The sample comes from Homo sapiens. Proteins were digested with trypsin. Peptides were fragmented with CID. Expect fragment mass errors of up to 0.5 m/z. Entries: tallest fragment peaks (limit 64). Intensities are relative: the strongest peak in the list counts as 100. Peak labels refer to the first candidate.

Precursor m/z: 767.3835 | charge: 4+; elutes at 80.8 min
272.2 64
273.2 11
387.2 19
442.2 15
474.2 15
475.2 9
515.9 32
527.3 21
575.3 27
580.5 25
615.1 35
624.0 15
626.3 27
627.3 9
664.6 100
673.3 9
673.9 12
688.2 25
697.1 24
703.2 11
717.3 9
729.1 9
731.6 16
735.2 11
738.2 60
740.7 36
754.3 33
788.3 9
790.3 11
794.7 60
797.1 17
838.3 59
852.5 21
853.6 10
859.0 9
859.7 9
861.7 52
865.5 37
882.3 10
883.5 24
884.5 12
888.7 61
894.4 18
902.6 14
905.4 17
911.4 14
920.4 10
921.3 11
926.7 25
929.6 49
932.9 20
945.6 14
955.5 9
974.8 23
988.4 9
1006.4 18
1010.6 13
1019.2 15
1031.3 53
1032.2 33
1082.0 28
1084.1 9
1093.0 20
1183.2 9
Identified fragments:
m/z 272.2: y2
m/z 387.2: y3
m/z 474.2: y4
m/z 575.3: y5
m/z 703.2: y6
m/z 790.3: y7
m/z 905.4: y8
m/z 1006.4: y9
m/z 740.7: y13(2+)
m/z 797.1: y14(2+)
m/z 861.7: y15(2+)
m/z 911.4: y16(2+)
m/z 1019.2: y18(2+)
m/z 527.3: b3
m/z 626.3: b4
m/z 754.3: b5
m/z 883.5: b6
m/z 515.9: b7(2+)
m/z 794.7: b12(2+)
m/z 838.3: b13(2+)
m/z 1031.3: b16(2+)
m/z 1082.0: b17(2+)
m/z 988.4: y9-H2O
m/z 627.3: b4 M+1
m/z 884.5: b6 M+1
Candidate sequences:
* (tmt)-TPVVQEFESVELSC(cam)IITDSQTSDPR (0.99)
Intensity explained: 45%; Backbone bonds with an ion: 18 of 24